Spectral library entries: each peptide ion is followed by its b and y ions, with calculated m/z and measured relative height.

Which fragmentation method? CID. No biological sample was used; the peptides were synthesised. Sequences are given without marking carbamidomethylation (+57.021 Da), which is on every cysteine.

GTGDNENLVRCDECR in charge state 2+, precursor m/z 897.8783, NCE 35
335.1496; 16 y2 / 464.1922; 21 y3 / 554.2553; 1 y8²⁺ / 579.2191; 3 y4 / 611.2768; 12 y9²⁺
675.7981; 3 y10²⁺ / 688.2533; 1 b7 / 732.8196; 100 y11²⁺ / 739.2498; 8 y5 / 790.3330; 2 y12²⁺
810.8225; 1 b14²⁺ / 818.8438; 5 y13²⁺ / 1056.5068; 4 b10 / 1216.5375; 1 b11 / 1331.5645; 33 b12
1460.6071; 14 b13 / 1620.6377; 2 b14

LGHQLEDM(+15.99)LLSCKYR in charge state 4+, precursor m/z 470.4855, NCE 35
175.1190; 2 y1 / 238.4515; 1 y5³⁺ / 275.1608; 3 b5²⁺ / 276.1462; 1 y6³⁺ / 308.1717; 8 b3
313.6576; 4 y4²⁺ / 338.1823; 12 y2 / 339.6821; 13 b6²⁺ / 357.1736; 21 y5²⁺ / 362.8527; 4 y8³⁺
397.1956; 14 b7²⁺ / 401.1950; 19 y9³⁺ / 413.7156; 31 y6²⁺ / 436.2303; 6 b4 / 444.2092; 3 y10³⁺
481.9039; 7 y11³⁺ / 514.5865; 2 b13³⁺ / 524.5901; 3 y12³⁺ / 527.2553; 3 b9²⁺ / 543.7754; 31 y8²⁺
549.3143; 8 b5 / 570.2764; 8 y13³⁺ / 583.7974; 51 b10²⁺ / 589.2835; 100 y14³⁺ / 601.2888; 86 y9²⁺
626.3079; 4 y4 / 627.3134; 2 b11²⁺ / 665.8101; 29 y10²⁺ / 678.3569; 7 b6 / 713.3399; 13 y5
722.3522; 3 y11²⁺ / 786.3815; 4 y12²⁺ / 793.3839; 2 b7 / 826.4240; 2 y6 / 940.4193; 2 b8

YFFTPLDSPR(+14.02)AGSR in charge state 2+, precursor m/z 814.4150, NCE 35
311.1390; 12 b2 / 319.1725; 3 y3 / 372.7092; 18 y7²⁺ / 390.2096; 6 y4 / 430.2227; 2 y8²⁺
458.2074; 8 b3 / 486.7647; 2 y9²⁺ / 535.2911; 8 y10²⁺ / 559.2551; 12 b4 / 560.3263; 3 y5
585.8149; 3 y11²⁺ / 655.3324; 1 b11²⁺ / 656.3079; 2 b5 / 657.3791; 4 y6 / 659.3491; 8 y12²⁺
683.8431; 5 b12²⁺ / 727.3591; 9 b13²⁺ / 732.8834; 3 y13²⁺ / 744.4111; 100 y7 / 769.3920; 7 b6
859.4380; 2 y8 / 884.4189; 18 b7 / 1069.5748; 9 y10 / 1238.6205; 4 b10 / 1453.7111; 3 b13

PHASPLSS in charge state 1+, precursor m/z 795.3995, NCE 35
235.1190; 31 b2 / 306.1660; 28 y3 / 393.1881; 72 b4 / 403.2187; 38 y4 / 490.2508; 30 y5
561.2878; 19 y6 / 603.3250; 58 b6 / 690.3569; 100 b7 / 698.3468; 27 y7

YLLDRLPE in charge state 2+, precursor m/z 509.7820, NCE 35
245.1132; 28 y2 / 277.1547; 40 b2 / 358.1973; 3 y3 / 371.7083; 4 y6²⁺ / 390.2387; 6 b3
428.2504; 2 y7²⁺ / 436.2554; 11 b7²⁺ / 629.3253; 22 y5 / 661.3668; 4 b5 / 742.4094; 100 y6
774.4509; 38 b6 / 855.4935; 2 y7

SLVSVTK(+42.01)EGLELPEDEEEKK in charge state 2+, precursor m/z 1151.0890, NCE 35
387.2238; 1 b4 / 404.2504; 2 y3 / 533.2930; 4 y4 / 587.3399; 3 b6 / 623.2959; 1 y10²⁺
662.3356; 11 y5 / 757.4454; 3 b7 / 777.3625; 9 y6 / 857.9227; 7 y14²⁺ / 886.4880; 6 b8
906.4051; 3 y7 / 908.4465; 11 y15²⁺ / 943.5095; 3 b9 / 949.4675; 2 b17²⁺ / 957.9808; 6 y16²⁺
1001.4968; 22 y17²⁺ / 1003.4578; 100 y8 / 1051.0310; 8 y18²⁺ / 1056.5935; 5 b10 / 1107.5730; 3 y19²⁺
1116.5419; 40 y9 / 1185.6361; 11 b11 / 1245.5845; 23 y10 / 1298.7202; 8 b12 / 1358.6686; 8 y11
1415.6901; 44 y12 / 1544.7327; 19 y13 / 1639.8425; 2 b15 / 1714.8381; 7 y14 / 1815.8859; 11 y15
1897.9277; 1 b17 / 1914.9542; 1 y16

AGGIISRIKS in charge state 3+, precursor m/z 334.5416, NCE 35
129.0659; 8 b2 / 295.6847; 2 y5²⁺ / 299.1714; 3 b4 / 352.2267; 15 y6²⁺ / 384.7400; 1 b8²⁺
408.7687; 6 y7²⁺ / 437.2794; 65 y8²⁺ / 465.7902; 100 y9²⁺ / 590.3621; 1 y5

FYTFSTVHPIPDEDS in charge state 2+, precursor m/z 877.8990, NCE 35
311.1390; 3 b2 / 350.1194; 2 y3 / 412.1867; 3 b3 / 559.2551; 1 b4 / 562.1991; 63 y5
646.2871; 1 b5 / 672.3093; 3 y12²⁺ / 722.8332; 8 y13²⁺ / 747.3348; 1 b6 / 767.8643; 16 b13²⁺
772.3359; 13 y7 / 804.3648; 4 y14²⁺ / 825.3777; 20 b14²⁺ / 846.4033; 6 b7 / 909.3948; 16 y8
983.4622; 10 b8 / 1008.4633; 5 y9 / 1109.5110; 11 y10 / 1193.5990; 100 b10 / 1196.5430; 16 y11
1343.6113; 10 y12 / 1405.6787; 3 b12 / 1444.6591; 10 y13 / 1534.7213; 2 b13

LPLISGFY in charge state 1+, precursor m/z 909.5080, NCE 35
324.2282; 31 b3 / 329.1496; 4 y2 / 386.1711; 2 y3 / 437.3122; 27 b4 / 473.2031; 15 y4
524.3442; 18 b5 / 581.3657; 21 b6 / 586.2871; 27 y5 / 699.3712; 6 y6 / 728.4341; 100 b7
796.4240; 19 y7

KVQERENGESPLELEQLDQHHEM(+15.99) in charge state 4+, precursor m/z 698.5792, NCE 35
228.1707; 1 b2 / 243.1396; 2 b4²⁺ / 285.1105; 2 y4²⁺ / 295.0958; 2 y2 / 309.1326; 1 y7³⁺
349.1398; 2 y5²⁺ / 357.5124; 2 b9³⁺ / 385.7114; 2 b6²⁺ / 406.6532; 3 y6²⁺ / 418.8740; 2 b11³⁺
432.1548; 10 y3 / 456.5686; 1 b12³⁺ / 463.1953; 6 y7²⁺ / 471.2436; 2 b8²⁺ / 485.2718; 1 b4
499.5828; 2 b13³⁺ / 513.2366; 2 y12³⁺ / 527.2245; 8 y8²⁺ / 535.7649; 8 b9²⁺ / 537.2775; 3 b14³⁺
545.5875; 7 y13³⁺ / 569.2137; 11 y4 / 574.5981; 4 y14³⁺ / 579.2809; 14 b10²⁺ / 580.2917; 5 b15³⁺
591.7458; 4 y9²⁺ / 617.6124; 3 y15³⁺ / 622.9779; 1 b16³⁺ / 627.8073; 4 b11²⁺ / 636.6195; 1 y16³⁺
641.3729; 2 b5 / 648.2879; 8 y10²⁺ / 660.6726; 5 b17³⁺ / 674.6339; 7 y17³⁺ / 684.3493; 16 b12²⁺
712.8091; 2 y11²⁺ / 717.6480; 1 y18³⁺ / 741.7011; 3 b19³⁺ / 748.8706; 77 b13²⁺ / 769.3512; 8 y12²⁺
770.4155; 6 b6 / 787.3874; 6 b20³⁺ / 805.4127; 36 b14²⁺ / 812.2992; 35 y6 / 817.8776; 19 y13²⁺
833.0737; 18 b21³⁺ / 855.3821; 67 y21³⁺ / 861.3936; 27 y14²⁺ / 869.9340; 35 b15²⁺ / 876.0879; 25 b22³⁺
884.4584; 2 b7 / 888.4049; 100 y22³⁺ / 925.3832; 34 y7 / 933.9633; 32 b16²⁺ / 954.4257; 4 y16²⁺
990.5052; 5 b17²⁺ / 1011.4471; 2 y17²⁺ / 1048.0188; 14 b18²⁺ / 1053.4418; 8 y8 / 1070.5225; 3 b9
1075.9684; 1 y18²⁺ / 1112.0480; 4 b19²⁺ / 1157.5546; 2 b10 / 1180.5775; 3 b20²⁺ / 1182.4844; 4 y9
1295.5685; 2 y10

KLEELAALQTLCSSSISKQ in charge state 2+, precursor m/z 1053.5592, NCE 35
362.2034; 3 y3 / 371.2289; 2 b3 / 475.2875; 1 y4 / 498.7899; 3 b9²⁺ / 505.2528; 1 y9²⁺
562.3195; 2 y5 / 605.8557; 1 b11²⁺ / 613.3555; 5 b5 / 649.3515; 4 y6 / 676.3480; 3 y12²⁺
684.3926; 11 b6 / 711.8665; 2 y13²⁺ / 729.3871; 3 b13²⁺ / 736.3835; 9 y7 / 755.4298; 11 b7
816.4191; 3 b15²⁺ / 868.5139; 29 b8 / 872.9611; 4 b16²⁺ / 896.4142; 15 y8 / 916.4771; 13 b17²⁺
980.5246; 100 b18²⁺ / 989.5117; 22 y18²⁺ / 996.5724; 17 b9 / 1009.4983; 21 y9 / 1097.6201; 10 b10
1110.5459; 21 y10 / 1210.7042; 16 b11 / 1238.6045; 18 y11 / 1351.6886; 18 y12 / 1370.7349; 10 b12
1422.7257; 21 y13 / 1457.7668; 4 b13 / 1493.7628; 15 y14 / 1544.7988; 4 b14 / 1606.8469; 5 y15
1631.8309; 4 b15 / 1735.8895; 2 y16 / 1744.9149; 6 b16 / 1831.9470; 6 b17 / 1978.0161; 2 y18

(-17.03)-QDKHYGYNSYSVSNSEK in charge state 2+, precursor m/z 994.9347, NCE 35
355.1612; 1 b3 / 363.1874; 5 y3 / 457.2167; 1 y8²⁺ / 477.2303; 7 y4 / 492.2201; 3 b4
500.7327; 2 y9²⁺ / 564.2624; 37 y5 / 620.2569; 1 b10²⁺ / 655.2834; 41 b5 / 663.3308; 12 y6
712.3049; 10 b6 / 713.3071; 3 b12²⁺ / 749.3282; 3 y13²⁺ / 750.3629; 35 y7 / 813.8446; 2 b14²⁺
817.8577; 100 y14²⁺ / 857.3606; 7 b15²⁺ / 875.3682; 30 b7 / 881.9052; 91 y15²⁺ / 913.4261; 26 y8
921.8819; 10 b16²⁺ / 1000.4582; 10 y9 / 1076.4432; 8 b9 / 1114.5011; 40 y10 / 1239.5065; 25 b10
1277.5645; 19 y11 / 1326.5386; 9 b11 / 1334.5859; 91 y12 / 1425.6069; 30 b12 / 1497.6492; 61 y13
1512.6390; 6 b13 / 1626.6819; 7 b14 / 1634.7081; 6 y14 / 1713.7140; 3 b15 / 1842.7566; 3 b16